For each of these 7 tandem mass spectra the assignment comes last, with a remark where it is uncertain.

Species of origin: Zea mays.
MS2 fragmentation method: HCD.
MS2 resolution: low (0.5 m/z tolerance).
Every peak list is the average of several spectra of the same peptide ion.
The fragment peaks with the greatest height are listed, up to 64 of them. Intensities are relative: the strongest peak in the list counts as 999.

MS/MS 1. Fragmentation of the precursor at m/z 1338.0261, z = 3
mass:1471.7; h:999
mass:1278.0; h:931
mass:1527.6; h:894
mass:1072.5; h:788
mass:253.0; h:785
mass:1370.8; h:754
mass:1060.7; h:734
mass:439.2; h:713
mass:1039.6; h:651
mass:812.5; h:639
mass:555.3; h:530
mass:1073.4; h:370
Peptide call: TSLHDLYELQGLSPWYDNLC(+57.02)RPVTDLLPLIASGVR, 60%; something unlisted, 40%
Fragment assignments: b_4 at 439.2 | y_8 at 812.5 | b_9 at 1072.5 | b_9 M+1 at 1073.4 | y_22(2+) at 1278.0 | b_12 or b_23-H2O(2+) at 1370.8 | y_27(2+) at 1527.6

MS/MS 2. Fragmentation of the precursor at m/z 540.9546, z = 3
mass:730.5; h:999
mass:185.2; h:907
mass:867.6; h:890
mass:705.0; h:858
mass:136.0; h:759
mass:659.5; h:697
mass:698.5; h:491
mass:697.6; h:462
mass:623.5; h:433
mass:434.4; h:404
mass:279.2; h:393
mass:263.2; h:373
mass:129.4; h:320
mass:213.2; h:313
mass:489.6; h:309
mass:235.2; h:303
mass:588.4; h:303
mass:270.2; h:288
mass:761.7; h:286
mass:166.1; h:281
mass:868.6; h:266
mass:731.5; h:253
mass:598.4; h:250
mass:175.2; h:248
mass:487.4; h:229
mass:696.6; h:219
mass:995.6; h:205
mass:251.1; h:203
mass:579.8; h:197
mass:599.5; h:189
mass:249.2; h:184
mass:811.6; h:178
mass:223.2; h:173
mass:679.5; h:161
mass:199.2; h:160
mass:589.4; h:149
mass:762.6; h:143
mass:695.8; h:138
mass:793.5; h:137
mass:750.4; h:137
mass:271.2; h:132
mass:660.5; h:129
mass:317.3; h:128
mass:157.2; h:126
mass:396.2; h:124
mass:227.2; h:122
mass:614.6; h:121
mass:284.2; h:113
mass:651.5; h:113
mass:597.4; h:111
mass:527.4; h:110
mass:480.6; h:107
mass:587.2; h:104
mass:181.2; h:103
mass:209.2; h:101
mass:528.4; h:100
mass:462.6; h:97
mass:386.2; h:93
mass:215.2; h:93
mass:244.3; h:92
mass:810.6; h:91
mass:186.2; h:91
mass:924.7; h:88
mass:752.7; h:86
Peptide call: VLYSYQHAATGIAAR, 99%
Fragment assignments: immonium Y at 136.0 | y_1-H2O at 157.2 | y_1 at 175.2 | a_2 at 185.2 | b_2 at 213.2 | y_5(2+) at 244.3 | y_3 at 317.3 | y_9(2+) at 434.4 | y_5 at 487.4 | y_11(2+) at 579.8 | y_6 at 588.4 | y_6 M+1 at 589.4 | a_5 at 598.4 | y_12(2+) at 623.5 | y_7 at 659.5 | y_7 M+1 at 660.5 | b_13-H2O(2+) at 679.5 | y_13(2+) at 705.0 | y_8 at 730.5 | y_8 M+1 at 731.5 | y_14(2+) at 761.7 | y_9 at 867.6 | y_9 M+1 at 868.6 | y_10 at 995.6

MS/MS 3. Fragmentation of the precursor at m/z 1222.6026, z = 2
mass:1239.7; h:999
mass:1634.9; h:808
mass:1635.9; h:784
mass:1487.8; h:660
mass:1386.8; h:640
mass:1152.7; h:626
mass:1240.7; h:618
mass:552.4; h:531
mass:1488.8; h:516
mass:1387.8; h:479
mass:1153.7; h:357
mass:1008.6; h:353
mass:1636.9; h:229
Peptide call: VNLDPDGVFTFSGSAGTNLYELK, 90%
Fragment assignments: y_4 at 552.4 | y_9 at 1008.6 | y_11 at 1152.7 | y_11 M+1 at 1153.7 | y_12 at 1239.7 | y_12 M+1 at 1240.7 | y_13 at 1386.8 | y_13 M+1 at 1387.8 | y_14 at 1487.8 | y_14 M+1 at 1488.8 | y_15 at 1634.9 | y_15 M+1 at 1635.9

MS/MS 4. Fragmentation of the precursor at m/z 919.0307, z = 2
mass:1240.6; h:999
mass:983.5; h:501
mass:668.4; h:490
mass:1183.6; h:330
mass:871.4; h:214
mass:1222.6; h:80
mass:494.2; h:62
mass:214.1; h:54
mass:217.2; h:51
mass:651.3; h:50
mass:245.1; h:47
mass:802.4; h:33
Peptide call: VIGTLLGSLLSDGTVHVR, 60%; something unlisted, 40%
Fragment assignments: y_6-NH3 at 651.3 | y_6 at 668.4 | y_9 at 983.5 | y_11 at 1183.6 | y_12-H2O at 1222.6 | y_12 at 1240.6

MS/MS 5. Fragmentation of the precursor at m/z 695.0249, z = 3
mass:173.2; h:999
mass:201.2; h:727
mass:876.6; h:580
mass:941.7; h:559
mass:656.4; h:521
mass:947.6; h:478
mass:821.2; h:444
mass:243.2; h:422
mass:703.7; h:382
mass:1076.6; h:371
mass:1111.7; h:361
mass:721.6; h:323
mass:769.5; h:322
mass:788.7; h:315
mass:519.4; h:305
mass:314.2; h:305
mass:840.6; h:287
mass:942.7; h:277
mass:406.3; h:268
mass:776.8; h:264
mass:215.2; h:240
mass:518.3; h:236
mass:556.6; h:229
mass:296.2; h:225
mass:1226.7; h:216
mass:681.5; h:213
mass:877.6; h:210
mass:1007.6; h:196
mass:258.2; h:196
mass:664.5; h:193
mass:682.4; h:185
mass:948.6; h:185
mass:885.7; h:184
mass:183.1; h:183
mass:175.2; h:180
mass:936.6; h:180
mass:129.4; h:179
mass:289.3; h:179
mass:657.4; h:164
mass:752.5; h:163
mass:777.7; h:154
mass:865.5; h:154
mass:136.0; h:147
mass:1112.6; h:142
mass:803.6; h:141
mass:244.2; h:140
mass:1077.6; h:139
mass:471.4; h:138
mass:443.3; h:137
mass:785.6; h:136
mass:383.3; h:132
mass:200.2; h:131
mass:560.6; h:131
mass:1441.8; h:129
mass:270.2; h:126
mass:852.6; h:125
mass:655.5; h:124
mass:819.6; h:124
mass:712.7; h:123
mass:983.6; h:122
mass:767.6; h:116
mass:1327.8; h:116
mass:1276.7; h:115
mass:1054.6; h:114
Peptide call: SLLEAQNTDGLTALHLAC(+57.02)R, 99%
Fragment assignments: a_2 at 173.2 | y_1 at 175.2 | b_2-H2O at 183.1 | b_2 at 201.2 | b_3-H2O at 296.2 | b_3 at 314.2 | y_3 at 406.3 | b_4 at 443.3 | y_8(2+) at 471.4 | y_4 at 519.4 | y_10(2+) at 556.6 | y_12-H2O(2+) at 655.5 | y_5 at 656.4 | y_5 M+1 at 657.4 | y_12(2+) at 664.5 | y_13(2+) at 721.6 | y_6-NH3 at 752.5 | y_6 at 769.5 | y_14(2+) at 785.6 | y_15(2+) at 821.2 | y_7 at 840.6 | y_16-H2O(2+) at 876.6 | y_16(2+) at 885.7 | y_8 at 941.7 | y_8 M+1 at 942.7 | y_9 at 1054.6 | y_10 at 1111.7 | y_10 M+1 at 1112.6 | y_11 at 1226.7 | y_12 at 1327.8 | y_13 at 1441.8

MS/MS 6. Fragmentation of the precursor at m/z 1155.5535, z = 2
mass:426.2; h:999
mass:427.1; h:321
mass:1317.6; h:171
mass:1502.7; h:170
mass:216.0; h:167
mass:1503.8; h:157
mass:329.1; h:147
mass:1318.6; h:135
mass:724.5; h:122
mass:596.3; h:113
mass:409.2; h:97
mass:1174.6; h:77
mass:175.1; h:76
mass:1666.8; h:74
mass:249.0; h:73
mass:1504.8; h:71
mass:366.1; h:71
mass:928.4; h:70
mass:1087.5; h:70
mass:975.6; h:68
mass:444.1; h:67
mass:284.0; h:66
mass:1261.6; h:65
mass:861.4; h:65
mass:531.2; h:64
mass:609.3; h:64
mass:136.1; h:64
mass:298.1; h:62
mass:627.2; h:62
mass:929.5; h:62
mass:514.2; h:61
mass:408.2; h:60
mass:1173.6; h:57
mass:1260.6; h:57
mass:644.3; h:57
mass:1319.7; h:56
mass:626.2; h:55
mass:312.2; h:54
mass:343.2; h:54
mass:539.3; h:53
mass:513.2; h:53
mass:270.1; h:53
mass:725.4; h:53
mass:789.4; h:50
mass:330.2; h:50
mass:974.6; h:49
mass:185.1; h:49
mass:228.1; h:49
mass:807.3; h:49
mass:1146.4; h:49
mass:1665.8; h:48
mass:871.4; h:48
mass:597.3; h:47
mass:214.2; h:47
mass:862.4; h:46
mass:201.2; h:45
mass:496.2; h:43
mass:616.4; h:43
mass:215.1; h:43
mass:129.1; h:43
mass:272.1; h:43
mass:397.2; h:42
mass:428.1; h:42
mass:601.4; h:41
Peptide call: TNIDSLYGQ(+0.98)GSSGTGFGAGLPPGR, 99%
Fragment assignments: immonium Y at 136.1 | y_1 at 175.1 | y_2-H2O at 214.2 | b_2 at 216.0 | y_3 or b_3 at 329.1 | y_4-H2O at 408.2 | y_4-NH3 at 409.2 | y_4 at 426.2 | y_4 M+1 at 427.1 | b_4 at 444.1 | b_5-H2O at 513.2 | b_5-NH3 at 514.2 | b_5 at 531.2 | y_5 at 539.3 | y_6 at 596.3 | y_6 M+1 at 597.3 | a_6 at 616.4 | b_6-H2O at 626.2 | b_6-NH3 at 627.2 | b_6 at 644.3 | y_8 at 724.5 | y_8 M+1 at 725.4 | b_7-H2O at 789.4 | b_7 at 807.3 | y_9 at 871.4 | y_10 at 928.4 | y_13 at 1173.6 | y_14 at 1260.6 | y_15 at 1317.6 | y_15 M+1 at 1318.6 | y_18 at 1666.8

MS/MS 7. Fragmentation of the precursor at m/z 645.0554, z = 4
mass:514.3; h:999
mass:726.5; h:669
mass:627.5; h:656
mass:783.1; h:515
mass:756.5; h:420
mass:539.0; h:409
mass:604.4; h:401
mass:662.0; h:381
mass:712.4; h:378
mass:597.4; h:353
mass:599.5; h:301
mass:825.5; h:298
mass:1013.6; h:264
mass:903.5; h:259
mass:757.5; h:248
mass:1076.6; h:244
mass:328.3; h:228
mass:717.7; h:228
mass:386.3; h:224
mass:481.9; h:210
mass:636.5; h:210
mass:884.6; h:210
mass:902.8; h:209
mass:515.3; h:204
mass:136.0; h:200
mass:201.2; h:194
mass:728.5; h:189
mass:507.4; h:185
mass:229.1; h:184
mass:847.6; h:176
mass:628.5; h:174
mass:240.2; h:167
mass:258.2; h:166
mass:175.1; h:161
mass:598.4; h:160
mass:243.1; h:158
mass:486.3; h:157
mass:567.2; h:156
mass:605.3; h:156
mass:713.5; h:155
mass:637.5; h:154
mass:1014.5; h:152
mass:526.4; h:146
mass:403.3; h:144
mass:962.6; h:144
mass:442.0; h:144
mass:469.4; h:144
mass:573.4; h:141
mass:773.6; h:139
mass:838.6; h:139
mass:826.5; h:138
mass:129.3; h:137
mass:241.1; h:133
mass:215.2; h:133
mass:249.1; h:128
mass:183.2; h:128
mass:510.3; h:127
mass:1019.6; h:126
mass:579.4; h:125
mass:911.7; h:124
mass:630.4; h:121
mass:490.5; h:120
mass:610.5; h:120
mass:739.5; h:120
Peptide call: RSAAQLEQEIEDMGGHLN(+0.98)AYTSR, 99%
Fragment assignments: y_1 at 175.1 | b_4 at 386.3 | y_8(2+) at 481.9 | a_5 at 486.3 | b_9(2+) at 507.4 | y_9(2+) at 510.3 | b_5 at 514.3 | b_5 M+1 at 515.3 | y_4 at 526.4 | y_10(2+) at 539.0 | y_5 at 597.4 | y_5 M+1 at 598.4 | a_6 at 599.5 | y_11(2+) at 604.4 | b_6 at 627.5 | y_12(2+) at 662.0 | y_6 at 712.4 | y_6 M+1 at 713.5 | y_13(2+) at 726.5 | a_7 at 728.5 | b_7-NH3 at 739.5 | b_7 at 756.5 | b_7 M+1 at 757.5 | y_14(2+) at 783.1 | y_7 at 825.5 | y_7 M+1 at 826.5 | y_15(2+) at 847.6 | b_8 at 884.6 | y_16(2+) at 911.7 | y_8 at 962.6 | b_9 at 1013.6 | b_9 M+1 at 1014.5 | y_9 at 1019.6 | y_10 at 1076.6